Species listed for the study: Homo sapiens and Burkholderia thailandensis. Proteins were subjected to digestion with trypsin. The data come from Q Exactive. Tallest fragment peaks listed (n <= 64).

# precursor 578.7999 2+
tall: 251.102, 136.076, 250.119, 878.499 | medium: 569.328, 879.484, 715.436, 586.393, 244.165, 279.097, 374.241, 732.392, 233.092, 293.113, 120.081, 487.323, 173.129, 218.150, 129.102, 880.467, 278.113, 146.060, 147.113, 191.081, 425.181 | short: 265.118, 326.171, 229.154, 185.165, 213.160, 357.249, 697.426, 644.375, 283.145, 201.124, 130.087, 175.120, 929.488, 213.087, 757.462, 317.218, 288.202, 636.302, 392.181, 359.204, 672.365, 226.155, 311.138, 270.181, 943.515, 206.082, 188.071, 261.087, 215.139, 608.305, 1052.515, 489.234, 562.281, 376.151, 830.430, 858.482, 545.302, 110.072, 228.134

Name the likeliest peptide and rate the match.
DYYEVLGVAK
Posterior probability: 99%

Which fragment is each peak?
147.11 [y1], 218.15 [y2], 317.22 [y3], 374.24 [y4], 487.32 [y5], 244.17 [y5^2], 586.39 [y6], 715.44 [y7], 878.50 [y8], 279.10 [b2], 129.10 [y1-H2O], 130.09 [y1-NH3], 201.12 [y2-NH3], 697.43 [y7-H2O], 261.09 [b2-H2O], 251.10 [a2], 185.17 [int(VL-CO)], 213.16 [int(VL)], 228.13 [int(GVA)], 265.12 [int(YE-CO)], 270.18 [int(VLG)], 293.11 [int(YE)], 392.18 [int(YEV)], 136.08 [imm(Y)]